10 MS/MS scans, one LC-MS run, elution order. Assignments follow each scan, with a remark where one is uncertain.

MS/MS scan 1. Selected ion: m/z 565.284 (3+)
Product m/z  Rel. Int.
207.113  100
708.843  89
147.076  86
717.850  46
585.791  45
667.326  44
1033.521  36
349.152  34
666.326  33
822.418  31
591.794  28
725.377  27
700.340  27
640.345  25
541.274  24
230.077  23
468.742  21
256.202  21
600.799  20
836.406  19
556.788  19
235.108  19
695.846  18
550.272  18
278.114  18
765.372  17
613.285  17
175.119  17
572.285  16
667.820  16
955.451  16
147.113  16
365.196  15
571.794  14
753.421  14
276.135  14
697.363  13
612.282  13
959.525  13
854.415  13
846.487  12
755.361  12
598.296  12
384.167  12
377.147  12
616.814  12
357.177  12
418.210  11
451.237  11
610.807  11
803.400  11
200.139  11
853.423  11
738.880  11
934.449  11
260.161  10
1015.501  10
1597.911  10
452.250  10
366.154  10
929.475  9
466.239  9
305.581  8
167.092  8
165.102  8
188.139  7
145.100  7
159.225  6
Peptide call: AYNIHTYAVHYTLQ
ID confidence: 99%
Other possibilities: -
Molecular formula: C79H112N20O22
Monoisotopic mass: 1692.8260 Da
Share of listed intensity explained: 46%
Specificity: one end was not made by the enzyme
Peak labels: 147.076: y1, 207.113: a2, 235.108: b2, 260.161: y2, 278.114: int YN, 349.152: b3, 365.196: int NIH, 585.791: b10++, 616.814: y10++, 667.326: b11++, 700.340: b6, 708.843: b12-H2O++, 717.850: b12++, 765.372: b13-H2O++, 803.400: y13-NH3++, 934.449: b8, 1015.501: b9-H2O, 1033.521: b9

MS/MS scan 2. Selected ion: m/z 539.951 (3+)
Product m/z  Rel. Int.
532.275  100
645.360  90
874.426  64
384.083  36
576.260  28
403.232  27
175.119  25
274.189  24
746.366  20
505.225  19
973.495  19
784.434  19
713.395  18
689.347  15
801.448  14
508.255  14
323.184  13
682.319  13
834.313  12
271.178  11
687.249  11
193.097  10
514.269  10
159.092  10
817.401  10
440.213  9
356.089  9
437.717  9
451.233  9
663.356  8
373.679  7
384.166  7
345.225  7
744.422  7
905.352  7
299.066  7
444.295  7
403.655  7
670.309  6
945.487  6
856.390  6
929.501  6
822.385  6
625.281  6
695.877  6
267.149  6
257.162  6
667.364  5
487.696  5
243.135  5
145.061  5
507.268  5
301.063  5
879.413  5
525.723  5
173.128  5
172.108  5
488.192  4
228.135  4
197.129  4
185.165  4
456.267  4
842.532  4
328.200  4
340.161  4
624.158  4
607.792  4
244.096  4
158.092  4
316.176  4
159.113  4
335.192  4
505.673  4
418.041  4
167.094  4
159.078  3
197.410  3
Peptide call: (cam)-YFHALGAGVIEEVR
ID confidence: 40%
Other possibilities: YFH(cam)ALGAGVIEEVR (prob. 30%)
The fragments leave the site open.
Peak labels, taking the likeliest candidate: 158.092: y1-NH3, 175.119: y1, 193.097: a1, 228.135: int AGV, 243.135: int IE, 257.162: y2-NH3, 274.189: y2, 323.184: y5++, 403.232: y3, 437.717: b8++, 505.225: b3, 514.269: y4-H2O, 532.275: y4, 576.260: b4, 645.360: y5, 689.347: b5, 744.422: y6, 746.366: b6, 784.434: y7-NH3, 801.448: y7, 817.401: b7, 874.426: b8, 929.501: y9, 973.495: b9

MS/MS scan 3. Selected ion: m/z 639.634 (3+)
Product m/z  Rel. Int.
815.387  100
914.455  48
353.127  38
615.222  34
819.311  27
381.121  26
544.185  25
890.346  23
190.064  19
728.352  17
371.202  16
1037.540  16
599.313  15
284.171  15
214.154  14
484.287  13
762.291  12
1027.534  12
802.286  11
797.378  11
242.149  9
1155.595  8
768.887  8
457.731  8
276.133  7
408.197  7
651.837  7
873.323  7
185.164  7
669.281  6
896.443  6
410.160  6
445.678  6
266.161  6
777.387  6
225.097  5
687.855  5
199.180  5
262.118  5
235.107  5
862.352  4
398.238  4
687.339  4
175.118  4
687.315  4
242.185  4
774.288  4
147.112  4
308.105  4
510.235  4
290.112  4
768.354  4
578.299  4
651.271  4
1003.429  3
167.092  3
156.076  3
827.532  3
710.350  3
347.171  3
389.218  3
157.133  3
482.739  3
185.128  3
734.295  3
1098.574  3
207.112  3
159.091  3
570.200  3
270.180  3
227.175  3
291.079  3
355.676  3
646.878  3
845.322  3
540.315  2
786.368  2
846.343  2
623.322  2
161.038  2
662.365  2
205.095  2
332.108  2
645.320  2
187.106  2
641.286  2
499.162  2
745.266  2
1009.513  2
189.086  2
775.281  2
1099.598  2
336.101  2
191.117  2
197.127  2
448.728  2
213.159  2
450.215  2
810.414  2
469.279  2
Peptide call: (cam)-C(cam)YYAFGALVSEDLSHK
ID confidence: 70%
Other possibilities: -
Peak labels: 147.112: y1, 157.133: int AL-CO, 185.128: int AL, 185.164: int LV-CO, 187.106: int VS, 190.064: a1, 205.095: int FG, 207.112: int YA-CO, 213.159: int LV, 225.097: int SH, 235.107: int YA, 242.149: int GAL, 266.161: y2-H2O, 276.133: int AFG, 284.171: y2, 332.108: int SED, 347.171: int AFGA, 353.127: a2, 355.676: y6-H2O++, 371.202: y3, 381.121: b2, 389.218: int FGAL, 408.197: y7++, 448.728: y8-H2O++, 457.731: y8++, 484.287: y4, 544.185: b3, 578.299: y11++, 599.313: y5, 615.222: b4, 651.837: y12++, 710.350: y6-H2O, 728.352: y6, 734.295: a5, 762.291: b5, 768.887: y14++, 797.378: y7-H2O, 815.387: y7, 819.311: b6, 862.352: a7, 890.346: b7, 896.443: y8-H2O, 914.455: y8, 1003.429: b8, 1027.534: y9, 1098.574: y10, 1155.595: y11

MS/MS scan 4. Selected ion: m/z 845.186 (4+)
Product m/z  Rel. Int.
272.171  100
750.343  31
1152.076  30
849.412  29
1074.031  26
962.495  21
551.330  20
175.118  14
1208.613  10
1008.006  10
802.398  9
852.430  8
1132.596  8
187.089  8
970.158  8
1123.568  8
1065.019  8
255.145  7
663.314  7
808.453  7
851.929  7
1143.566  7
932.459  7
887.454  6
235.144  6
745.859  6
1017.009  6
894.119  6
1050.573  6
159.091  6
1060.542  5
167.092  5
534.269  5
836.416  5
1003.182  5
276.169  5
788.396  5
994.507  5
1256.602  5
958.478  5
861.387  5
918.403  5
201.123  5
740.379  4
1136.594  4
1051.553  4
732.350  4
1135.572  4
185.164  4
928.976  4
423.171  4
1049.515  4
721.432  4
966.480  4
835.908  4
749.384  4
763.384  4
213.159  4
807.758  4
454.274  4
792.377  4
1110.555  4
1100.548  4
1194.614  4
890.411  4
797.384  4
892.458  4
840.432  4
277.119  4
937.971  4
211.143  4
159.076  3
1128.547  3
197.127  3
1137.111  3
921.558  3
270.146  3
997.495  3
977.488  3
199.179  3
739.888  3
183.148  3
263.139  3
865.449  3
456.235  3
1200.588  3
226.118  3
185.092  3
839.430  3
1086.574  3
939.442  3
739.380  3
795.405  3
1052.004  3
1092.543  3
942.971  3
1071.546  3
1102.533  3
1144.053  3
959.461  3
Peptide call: VYC(cam)MVAH(cam)PLQPHLVATGTNVGIIVSEFDPR
ID confidence: 65%
Other possibilities: VYC(cam)M(cam)VAHPLQPHLVATGTNVGIIVSEFDPR (prob. 5%)
The fragments leave the site open.
Peak labels, taking the likeliest candidate: 159.076: int TG, 175.118: y1, 183.148: int PL-CO, 185.164: int LV-CO, 211.143: int PL, 213.159: int LV, 226.118: int QP, 235.144: a2, 255.145: y2-NH3, 263.139: b2, 272.171: y2, 277.119: int EF, 423.171: b3, 534.269: y4, 663.314: y5, 745.859: b12++, 749.384: b20+++, 750.343: y6, 802.398: b13++, 849.412: y7, 851.929: b14++, 852.430: b14++ M+1, 887.454: b15++, 918.403: b7, 928.976: b16-H2O++, 937.971: b16++, 962.495: y8, 966.480: b17++, 1008.006: b18-H2O++, 1017.009: b18++, 1065.019: b19-H2O++, 1074.031: b19++, 1123.568: b20++, 1128.547: b9, 1132.596: y10, 1143.566: b21-NH3++, 1152.076: b21++, 1208.613: b22++, 1256.602: b10

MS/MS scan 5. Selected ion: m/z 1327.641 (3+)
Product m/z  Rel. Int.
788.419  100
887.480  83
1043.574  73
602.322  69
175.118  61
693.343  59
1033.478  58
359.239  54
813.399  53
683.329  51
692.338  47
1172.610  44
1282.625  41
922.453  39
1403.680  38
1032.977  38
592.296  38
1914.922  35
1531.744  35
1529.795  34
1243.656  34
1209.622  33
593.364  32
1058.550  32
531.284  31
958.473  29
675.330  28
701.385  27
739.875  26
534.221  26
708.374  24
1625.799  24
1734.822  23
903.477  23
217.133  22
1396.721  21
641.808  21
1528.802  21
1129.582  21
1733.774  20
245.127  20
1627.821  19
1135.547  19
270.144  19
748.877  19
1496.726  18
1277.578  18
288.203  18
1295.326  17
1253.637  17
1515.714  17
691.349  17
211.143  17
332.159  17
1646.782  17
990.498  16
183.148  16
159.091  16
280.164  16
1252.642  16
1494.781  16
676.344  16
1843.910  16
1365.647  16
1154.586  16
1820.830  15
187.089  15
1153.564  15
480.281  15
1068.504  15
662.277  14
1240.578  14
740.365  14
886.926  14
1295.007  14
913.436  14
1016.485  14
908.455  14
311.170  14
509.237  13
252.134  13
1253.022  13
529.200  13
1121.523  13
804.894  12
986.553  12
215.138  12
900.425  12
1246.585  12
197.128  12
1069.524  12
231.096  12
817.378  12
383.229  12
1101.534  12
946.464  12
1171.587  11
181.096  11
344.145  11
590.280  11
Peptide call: GHFHLTPLSYETLEFAAPFSSDQC(cam)AEGVVSVAGDALR picked at isotope +2
ID confidence: 99%
Other possibilities: -
Molecular formula: C177H264N46O57S
Monoisotopic mass: 3977.8894 Da
Share of listed intensity explained: 67%
Peak labels: 175.118: y1, 183.148: int PL-CO, 197.128: int LT-H2O, 211.143: int PL, 215.138: int LT, 217.133: int PF-CO, 231.096: int ET, 245.127: int PF, 288.203: y2, 332.159: int PFS, 359.239: y3, 531.284: y5, 590.280: int PLSYE, 592.296: b5, 602.322: y6, 641.808: b11++, 662.277: int PFSSDQ, 675.330: b6-H2O, 683.329: b12-H2O++, 692.338: b12++, 693.343: b6, 701.385: y7, 739.875: b13-H2O++, 748.877: b13++, 788.419: y8, 813.399: b14++, 886.926: b15++, 887.480: y9, 903.477: b8, 913.436: b16-H2O++, 922.453: b16++, 986.553: y10, 990.498: b9, 1032.977: y20++, 1033.478: y20++ M+1, 1043.574: y11, 1068.504: y21++, 1135.547: b10-H2O, 1153.564: b10, 1154.586: y12-H2O, 1172.610: y12, 1243.656: y13, 1282.625: b11, 1365.647: b12-H2O, 1403.680: y14, 1496.726: b13, 1531.744: y15, 1625.799: b14, 1646.782: y16, 1733.774: y17, 1820.830: y18, 1843.910: b16, 1914.922: b17

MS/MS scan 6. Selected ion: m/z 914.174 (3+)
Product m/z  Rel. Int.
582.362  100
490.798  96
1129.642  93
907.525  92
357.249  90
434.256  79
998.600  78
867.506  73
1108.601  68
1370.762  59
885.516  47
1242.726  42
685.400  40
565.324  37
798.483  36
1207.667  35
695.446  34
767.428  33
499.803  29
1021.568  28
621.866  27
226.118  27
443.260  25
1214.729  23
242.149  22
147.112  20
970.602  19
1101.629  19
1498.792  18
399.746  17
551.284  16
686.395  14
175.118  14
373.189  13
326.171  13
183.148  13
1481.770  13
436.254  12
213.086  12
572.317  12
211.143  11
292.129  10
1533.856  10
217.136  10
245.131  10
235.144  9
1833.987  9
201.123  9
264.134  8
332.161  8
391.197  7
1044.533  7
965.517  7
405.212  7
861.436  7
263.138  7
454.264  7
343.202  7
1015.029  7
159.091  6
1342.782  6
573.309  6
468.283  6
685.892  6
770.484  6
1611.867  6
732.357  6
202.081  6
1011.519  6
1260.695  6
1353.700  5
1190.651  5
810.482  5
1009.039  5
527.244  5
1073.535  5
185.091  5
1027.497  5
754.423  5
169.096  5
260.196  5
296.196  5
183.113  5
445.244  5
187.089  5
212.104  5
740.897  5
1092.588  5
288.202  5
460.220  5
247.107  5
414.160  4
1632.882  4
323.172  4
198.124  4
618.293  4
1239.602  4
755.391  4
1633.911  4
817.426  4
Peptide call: (cam)-RISGTLLSLMIQYVSNPDLPQPLK
ID confidence: 45%
Other possibilities: -
Peak labels: 147.112: y1, 183.113: int IS-H2O, 183.148: int LP-CO, 185.091: int PD-CO, 198.124: int PQ-CO, 201.123: int IS, 202.081: int SN, 211.143: int LP, 212.104: int NP, 213.086: int PD, 217.136: int LM-CO, 226.118: int PQ, 235.144: int YV-CO, 242.149: int IQ, 245.131: int LM, 260.196: y2, 263.138: int YV, 264.134: int QY-CO, 292.129: int QY, 323.172: int PQP, 326.171: int PDL, 332.161: int SLM, 343.202: b6++, 357.249: y3, 373.189: int MIQ, 391.197: int QYV, 399.746: b7++, 405.212: int IQY, 414.160: int SNPD, 434.256: b8-H2O++, 436.254: int LPQP, 443.260: b8++, 454.264: y8++, 468.283: y4-NH3, 490.798: b9-H2O++, 499.803: b9++, 551.284: int PDLPQ, 565.324: b10++, 572.317: b5, 582.362: y5, 621.866: b11++, 685.400: b6, 685.892: b12++, 695.446: y6, 740.897: y13-H2O++, 767.428: b13++, 770.484: a7, 798.483: b7, 867.506: b8-H2O, 885.516: b8, 907.525: y8, 970.602: a9, 998.600: b9, 1015.029: b18-NH3++, 1021.568: y9, 1108.601: y10, 1129.642: b10, 1190.651: y11-NH3, 1207.667: y11, 1214.729: a11, 1242.726: b11, 1353.700: y12-NH3, 1370.762: precursor++, 1481.770: y13-NH3, 1498.792: y13, 1533.856: b13, 1611.867: y14, 1833.987: b16

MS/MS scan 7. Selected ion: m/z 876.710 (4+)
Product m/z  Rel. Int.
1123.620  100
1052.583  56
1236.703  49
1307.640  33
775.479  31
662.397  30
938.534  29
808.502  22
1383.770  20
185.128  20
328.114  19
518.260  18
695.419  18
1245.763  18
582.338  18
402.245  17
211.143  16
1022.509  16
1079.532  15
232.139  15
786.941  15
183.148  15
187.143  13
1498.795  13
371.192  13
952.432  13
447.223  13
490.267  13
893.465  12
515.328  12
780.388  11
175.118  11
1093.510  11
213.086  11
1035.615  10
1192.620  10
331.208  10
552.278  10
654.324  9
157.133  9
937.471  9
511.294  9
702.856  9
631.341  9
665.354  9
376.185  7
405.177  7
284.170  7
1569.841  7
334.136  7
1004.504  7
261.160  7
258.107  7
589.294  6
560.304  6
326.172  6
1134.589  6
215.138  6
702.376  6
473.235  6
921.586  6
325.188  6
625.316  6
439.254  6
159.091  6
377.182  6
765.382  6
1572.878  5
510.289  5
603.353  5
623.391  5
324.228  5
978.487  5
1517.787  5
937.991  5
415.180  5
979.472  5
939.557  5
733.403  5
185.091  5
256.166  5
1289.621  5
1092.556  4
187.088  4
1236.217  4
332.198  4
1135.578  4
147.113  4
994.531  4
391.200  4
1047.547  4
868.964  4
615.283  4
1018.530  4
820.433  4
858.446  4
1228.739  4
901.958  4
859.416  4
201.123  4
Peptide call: TIAEHIDLEGLDPLLADDPDDPLNIIIANIHK
ID confidence: 99%
Other possibilities: -
Molecular formula: C156H251N39O52
Monoisotopic mass: 3502.8195 Da
Share of listed intensity explained: 34%
Specificity: one end was not made by the enzyme
Peak labels: 147.113: y1, 187.143: a2, 215.138: b2, 284.170: y2, 324.228: int PLL, 325.188: int PLN, 326.172: int LDP, 328.114: int DDP, 415.180: int DLEG, 439.254: int LDPL, 510.289: int PLLAD, 511.294: y4, 552.278: b5, 582.338: y5, 623.391: y11++, 625.316: y17+++, 654.324: b12++, 665.354: b6, 695.419: y6, 702.856: b13++, 780.388: b7, 786.941: y14++, 808.502: y7, 893.465: b8, 901.958: y16++, 921.586: y8, 937.471: y17++, 1004.504: b9-H2O, 1022.509: b9, 1035.615: y9, 1079.532: b10, 1192.620: b11, 1228.739: y11-NH3, 1245.763: y11, 1289.621: b12-H2O, 1307.640: b12, 1517.787: b14, 1572.878: y14

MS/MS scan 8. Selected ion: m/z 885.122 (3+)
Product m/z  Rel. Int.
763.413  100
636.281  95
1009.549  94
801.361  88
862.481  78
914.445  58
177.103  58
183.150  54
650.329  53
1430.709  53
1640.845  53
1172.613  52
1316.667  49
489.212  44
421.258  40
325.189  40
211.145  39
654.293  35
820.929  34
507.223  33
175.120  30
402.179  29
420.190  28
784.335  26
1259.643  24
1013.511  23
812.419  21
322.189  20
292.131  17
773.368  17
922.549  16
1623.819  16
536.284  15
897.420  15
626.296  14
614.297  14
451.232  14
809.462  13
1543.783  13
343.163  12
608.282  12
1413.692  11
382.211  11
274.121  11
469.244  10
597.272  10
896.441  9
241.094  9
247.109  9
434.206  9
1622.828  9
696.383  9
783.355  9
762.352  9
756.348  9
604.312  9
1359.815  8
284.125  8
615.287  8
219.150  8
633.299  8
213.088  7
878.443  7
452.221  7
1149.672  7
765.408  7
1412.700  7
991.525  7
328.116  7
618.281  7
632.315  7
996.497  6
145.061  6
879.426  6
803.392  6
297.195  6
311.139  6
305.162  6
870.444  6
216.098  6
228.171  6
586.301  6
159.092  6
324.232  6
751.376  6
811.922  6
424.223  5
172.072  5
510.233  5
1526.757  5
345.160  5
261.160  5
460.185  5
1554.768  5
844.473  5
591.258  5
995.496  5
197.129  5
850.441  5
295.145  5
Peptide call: (cam)-FSQSFFLVPLNGSYFVLNDVFR
ID confidence: 25%
Other possibilities: -
Peak labels: 145.061: int GS, 172.072: int NG, 175.120: y1, 177.103: a1, 183.150: int PL-CO, 197.129: int VP, 211.145: int PL, 216.098: int SQ, 261.160: int FL, 274.121: b2-H2O, 292.131: b2, 295.145: int FF, 305.162: y2-NH3, 311.139: int YF, 322.189: y2, 325.189: int PLN, 343.163: int LND, 382.211: y6++, 402.179: b3-H2O, 420.190: b3, 421.258: y3, 469.244: int PLNGS, 489.212: b4-H2O, 507.223: b4, 510.233: int QSFF, 536.284: y4, 626.296: a5, 632.315: y5-H2O, 633.299: y5-NH3, 636.281: b5-H2O, 650.329: y5, 654.293: b5, 763.413: y6, 773.368: a6, 783.355: b6-H2O, 784.335: b6-NH3, 801.361: b6, 811.922: y14-H2O++, 812.419: y14-NH3++, 820.929: y14++, 844.473: y7-H2O, 862.481: y7, 896.441: b7-H2O, 897.420: b7-NH3, 914.445: b7, 995.496: b8-H2O, 996.497: b8-NH3, 1009.549: y8, 1013.511: b8, 1172.613: y9, 1259.643: y10, 1316.667: y11, 1412.700: y12-H2O, 1413.692: y12-NH3, 1430.709: y12, 1526.757: y13-NH3, 1543.783: y13, 1622.828: y14-H2O, 1623.819: y14-NH3, 1640.845: y14

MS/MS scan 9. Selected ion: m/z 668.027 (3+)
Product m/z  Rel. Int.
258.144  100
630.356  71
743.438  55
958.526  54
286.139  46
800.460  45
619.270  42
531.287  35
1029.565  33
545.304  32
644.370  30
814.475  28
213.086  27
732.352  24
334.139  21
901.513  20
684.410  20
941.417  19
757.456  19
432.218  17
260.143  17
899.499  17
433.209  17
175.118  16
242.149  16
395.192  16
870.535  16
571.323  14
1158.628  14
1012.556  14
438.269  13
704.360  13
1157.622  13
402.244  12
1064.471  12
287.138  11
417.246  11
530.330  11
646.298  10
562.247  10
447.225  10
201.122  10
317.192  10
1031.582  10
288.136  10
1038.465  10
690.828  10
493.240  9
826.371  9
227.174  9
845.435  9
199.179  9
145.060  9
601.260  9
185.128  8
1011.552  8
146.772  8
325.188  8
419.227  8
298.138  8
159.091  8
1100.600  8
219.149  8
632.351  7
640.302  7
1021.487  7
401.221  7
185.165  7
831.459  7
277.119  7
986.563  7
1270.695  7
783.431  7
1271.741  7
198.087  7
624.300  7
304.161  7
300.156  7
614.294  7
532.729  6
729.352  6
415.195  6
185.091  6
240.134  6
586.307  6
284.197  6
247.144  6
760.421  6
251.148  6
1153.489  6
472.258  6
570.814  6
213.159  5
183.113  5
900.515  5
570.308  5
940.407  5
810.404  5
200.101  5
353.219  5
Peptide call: (cam)-DLFEGILQAGSAIVENLR
ID confidence: 65%
Other possibilities: D(cam)LFEGILQAGSAIVENLR (prob. 5%)
The fragments leave the site open.
Peak labels, taking the likeliest candidate: 145.060: a1, 175.118: y1, 185.128: int AI, 185.165: int IV-CO, 199.179: int IL-CO, 200.101: int QA, 213.159: int IV, 227.174: int IL, 242.149: int LQ, 258.144: a2, 277.119: int FE, 284.197: int GIL, 286.139: b2, 300.156: int EGI, 334.139: int FEG, 402.244: y3, 415.195: b3-H2O, 433.209: b3, 447.225: int LFEG, 531.287: y4, 562.247: b4, 570.308: y11-H2O++, 570.814: y11-H2O++ M+1, 601.260: b5-H2O, 619.270: b5, 630.356: y5, 704.360: a6, 732.352: b6, 743.438: y6, 814.475: y7, 845.435: b7, 901.513: y8, 958.526: y9, 1011.552: y10-H2O, 1029.565: y10, 1157.622: y11, 1158.628: y11 M+1, 1270.695: y12

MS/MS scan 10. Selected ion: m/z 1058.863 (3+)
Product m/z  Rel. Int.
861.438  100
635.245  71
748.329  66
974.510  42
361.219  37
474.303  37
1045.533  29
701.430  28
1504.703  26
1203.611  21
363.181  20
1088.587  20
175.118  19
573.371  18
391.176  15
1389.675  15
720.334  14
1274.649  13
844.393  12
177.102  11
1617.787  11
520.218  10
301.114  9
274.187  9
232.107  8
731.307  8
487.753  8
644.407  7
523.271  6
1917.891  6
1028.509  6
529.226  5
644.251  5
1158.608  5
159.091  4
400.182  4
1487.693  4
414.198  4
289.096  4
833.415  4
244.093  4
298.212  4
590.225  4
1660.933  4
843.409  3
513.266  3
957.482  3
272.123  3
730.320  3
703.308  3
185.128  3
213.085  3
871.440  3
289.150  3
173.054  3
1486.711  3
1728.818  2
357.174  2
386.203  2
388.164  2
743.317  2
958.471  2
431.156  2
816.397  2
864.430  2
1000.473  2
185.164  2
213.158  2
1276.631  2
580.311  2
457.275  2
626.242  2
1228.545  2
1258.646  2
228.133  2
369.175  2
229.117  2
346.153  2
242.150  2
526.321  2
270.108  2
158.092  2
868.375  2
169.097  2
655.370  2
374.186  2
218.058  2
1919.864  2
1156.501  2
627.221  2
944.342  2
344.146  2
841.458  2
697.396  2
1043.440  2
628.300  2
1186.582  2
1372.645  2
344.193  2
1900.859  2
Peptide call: (cam)-FWEDLLLALVGDQLDDADNIC(cam)GAVLSVR
ID confidence: 70%
Other possibilities: -
Peak labels: 158.092: y1-NH3, 159.091: immonium W, 173.054: int GD, 175.118: y1, 177.102: a1, 185.128: int LA, 185.164: int LV-CO, 213.158: int LV, 218.058: int C(cam)G, 228.133: int NI, 229.117: int DL, 242.150: int QL, 244.093: int DQ, 272.123: int VGD, 274.187: y2, 289.096: int C(cam)GA, 298.212: int LLA, 301.114: int GDQ, 344.146: int LDD, 344.193: y3-NH3, 357.174: int DQL, 361.219: y3, 363.181: a2, 388.164: int NIC(cam), 391.176: b2, 400.182: int VGDQ, 414.198: int GDQL, 431.156: int WED, 457.275: y4-NH3, 474.303: y4, 520.218: b3, 573.371: y5, 635.245: b4, 644.407: y6, 701.430: y7, 720.334: a5, 730.320: b5-H2O, 748.329: b5, 843.409: b6-H2O, 1000.473: y19-NH3++, 1045.533: b8, 1088.587: y10, 1158.608: b9, 1186.582: y11-NH3, 1203.611: y11, 1274.649: y12, 1372.645: y13-NH3, 1389.675: y13, 1504.703: y14, 1617.787: y15, 1728.818: y16-NH3, 1900.859: y18-NH3, 1917.891: y18

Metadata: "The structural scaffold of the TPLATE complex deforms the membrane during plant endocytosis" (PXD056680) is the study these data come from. Species of origin: Arabidopsis thaliana. The study determines the structure and flexibility of the plant TPLATE endocytic complex by integrative structural approaches including crosslinking mass spectrometry. Purified TPLATE complex crosslinked with DSSO in solution, reduced, alkylated, Trypsin/LysC digested; nanoLC on 50 cm μPAC C18 column, Orbitrap Fusion Lumos data-dependent acquisition with stepped HCD. Digestion was done with trypsin.